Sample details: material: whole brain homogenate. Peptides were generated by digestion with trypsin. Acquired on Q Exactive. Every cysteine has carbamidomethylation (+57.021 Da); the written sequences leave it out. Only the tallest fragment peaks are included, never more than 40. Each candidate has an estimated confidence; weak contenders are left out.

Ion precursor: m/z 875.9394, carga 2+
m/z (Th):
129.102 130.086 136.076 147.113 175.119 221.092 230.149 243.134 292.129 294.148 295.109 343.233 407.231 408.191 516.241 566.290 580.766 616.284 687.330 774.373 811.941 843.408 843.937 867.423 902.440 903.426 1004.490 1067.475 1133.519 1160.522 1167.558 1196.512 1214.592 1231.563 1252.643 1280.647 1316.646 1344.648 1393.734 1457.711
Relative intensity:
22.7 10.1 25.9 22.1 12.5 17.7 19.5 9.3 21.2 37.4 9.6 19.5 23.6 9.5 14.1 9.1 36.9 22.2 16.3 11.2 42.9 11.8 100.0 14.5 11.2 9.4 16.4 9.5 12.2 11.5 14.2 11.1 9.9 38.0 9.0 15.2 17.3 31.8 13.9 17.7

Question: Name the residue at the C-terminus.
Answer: Lysine [K].

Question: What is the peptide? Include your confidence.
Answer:
- M(ox)LRENLEEEAILM(ox)K: 0.99

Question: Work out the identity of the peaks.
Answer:
129.102 y1-H2O
130.086 y1-NH3
147.113 y1
230.149 y2-CH4SO
294.148 y2
343.233 y3-CH4SO
407.231 y3
516.241 b8(2+)
580.766 b9(2+)
616.284 b10(2+)
843.937 p-CH4SO(2+)
867.423 p-NH3(2+)
902.440 b7
1160.522 b9
1167.558 b10-CH4SO
1231.563 b10
1280.647 b11-CH4SO
1316.646 y11-H2O
1344.648 b11
1393.734 b12-CH4SO

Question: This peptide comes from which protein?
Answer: NADH dehydrogenase [ubiquinone] 1 alpha subcomplex subunit 13 (ndufa13, Q6PC49), residues 86 to 99.